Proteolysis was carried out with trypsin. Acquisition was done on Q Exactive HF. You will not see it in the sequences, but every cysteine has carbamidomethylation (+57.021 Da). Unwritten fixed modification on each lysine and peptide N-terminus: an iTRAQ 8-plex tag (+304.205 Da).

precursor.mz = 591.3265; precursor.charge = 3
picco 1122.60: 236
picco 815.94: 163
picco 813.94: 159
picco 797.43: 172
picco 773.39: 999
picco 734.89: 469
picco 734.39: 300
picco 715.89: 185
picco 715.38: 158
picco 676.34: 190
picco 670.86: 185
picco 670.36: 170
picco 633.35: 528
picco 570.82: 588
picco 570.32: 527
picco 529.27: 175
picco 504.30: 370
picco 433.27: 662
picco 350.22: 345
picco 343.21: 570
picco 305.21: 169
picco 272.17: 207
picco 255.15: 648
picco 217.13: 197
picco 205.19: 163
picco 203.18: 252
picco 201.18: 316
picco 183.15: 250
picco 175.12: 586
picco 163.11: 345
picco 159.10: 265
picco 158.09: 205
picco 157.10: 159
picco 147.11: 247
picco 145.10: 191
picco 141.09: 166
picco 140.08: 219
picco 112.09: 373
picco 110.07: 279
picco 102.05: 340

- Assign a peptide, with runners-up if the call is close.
  QAEPLRPFGEAPR
Estimated probability: 0.99

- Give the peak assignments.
  175.12 y1 +R | 272.17 y2 +P | 343.21 y3 +A | 529.27 y5 +GE | 676.34 y6 +F | 773.39 y7 +P | 570.32 y10^2 +PLR | 670.36 y12^2 +AE | 433.27 b1 +Q | 504.30 b2 +A | 633.35 b3 +E | 715.38 b10^2 | 158.09 y1-17 | 255.15 y2-17 | 1122.60 y10-17 | 102.05 E immonium | 112.09 R-17 immonium | 570.82 y10^2 13C | 670.86 y12^2 13C | 715.89 b10^2 13C

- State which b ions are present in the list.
  b1, b2, b3 and b10.

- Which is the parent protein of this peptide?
  Glypican-1 (GPC1, A0A452G224), residues 195 to 207; it is shared, with other genes numbering 1.

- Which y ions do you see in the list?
  y1, y2, y3, y5, y6, y7, y10 and y12.

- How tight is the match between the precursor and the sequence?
  The deviation from the calculated m/z of 591.3301 is -6.0 ppm.